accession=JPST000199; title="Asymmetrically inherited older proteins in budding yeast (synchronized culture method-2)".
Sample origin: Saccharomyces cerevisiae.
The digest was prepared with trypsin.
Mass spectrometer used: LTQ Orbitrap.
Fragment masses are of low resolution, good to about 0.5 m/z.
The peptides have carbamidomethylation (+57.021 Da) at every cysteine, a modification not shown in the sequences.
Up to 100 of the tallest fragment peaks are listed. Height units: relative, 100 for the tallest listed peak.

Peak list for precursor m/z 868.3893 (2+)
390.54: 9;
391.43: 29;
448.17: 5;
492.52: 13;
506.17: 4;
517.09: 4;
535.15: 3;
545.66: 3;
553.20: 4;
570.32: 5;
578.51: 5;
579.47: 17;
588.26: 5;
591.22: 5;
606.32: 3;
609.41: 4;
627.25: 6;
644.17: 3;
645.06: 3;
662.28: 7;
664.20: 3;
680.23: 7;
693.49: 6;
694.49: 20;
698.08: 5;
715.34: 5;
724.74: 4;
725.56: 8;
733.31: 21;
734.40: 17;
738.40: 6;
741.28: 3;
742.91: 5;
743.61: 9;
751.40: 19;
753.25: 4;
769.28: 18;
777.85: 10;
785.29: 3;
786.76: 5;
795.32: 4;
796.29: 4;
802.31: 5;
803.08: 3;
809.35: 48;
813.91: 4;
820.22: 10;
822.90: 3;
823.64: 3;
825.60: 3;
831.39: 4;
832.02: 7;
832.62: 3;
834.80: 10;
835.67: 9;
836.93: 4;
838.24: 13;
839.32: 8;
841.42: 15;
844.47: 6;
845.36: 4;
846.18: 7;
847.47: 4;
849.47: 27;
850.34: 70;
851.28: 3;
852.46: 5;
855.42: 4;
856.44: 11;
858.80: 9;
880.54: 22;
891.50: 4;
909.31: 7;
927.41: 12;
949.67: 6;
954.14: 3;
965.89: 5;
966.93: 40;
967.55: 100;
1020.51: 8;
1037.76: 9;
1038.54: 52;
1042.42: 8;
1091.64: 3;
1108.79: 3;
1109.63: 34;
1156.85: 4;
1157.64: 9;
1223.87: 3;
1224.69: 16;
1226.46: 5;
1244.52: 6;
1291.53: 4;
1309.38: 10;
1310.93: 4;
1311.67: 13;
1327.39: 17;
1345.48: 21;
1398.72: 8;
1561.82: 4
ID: YSSSSDAASADDSTPLR[+6.0201]
Match probability: 99%
Modifications: a heavy SILAC label on R17
Chemical formula: C63[13C]6H108N20O32
Precursor error: +0.0 ppm
Matched intensity: 49%
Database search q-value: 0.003
Precursor neutral mass: 1734.764 Da
Order taken from the database: Y1-S2, P15-R17
Peak assignments: {"y3": 391.43, "y4": 492.52, "y5": 579.47, "b6-H2O": 609.41, "b6": 627.25, "b7-H2O": 680.23, "y6": 694.49, "y15^2": 743.61, "b8-H2O": 751.40, "b8": 769.28, "y7": 809.35, "b9": 856.44, "y8": 880.54, "b10": 927.41, "y9": 967.55, "y10-H2O": 1020.51, "y10": 1038.54, "b11": 1042.42, "y11-H2O": 1091.64, "y11": 1109.63, "b12": 1157.64, "y12": 1224.69, "b13-H2O": 1226.46, "b13": 1244.52, "y13": 1311.67, "b14": 1345.48, "y14": 1398.72}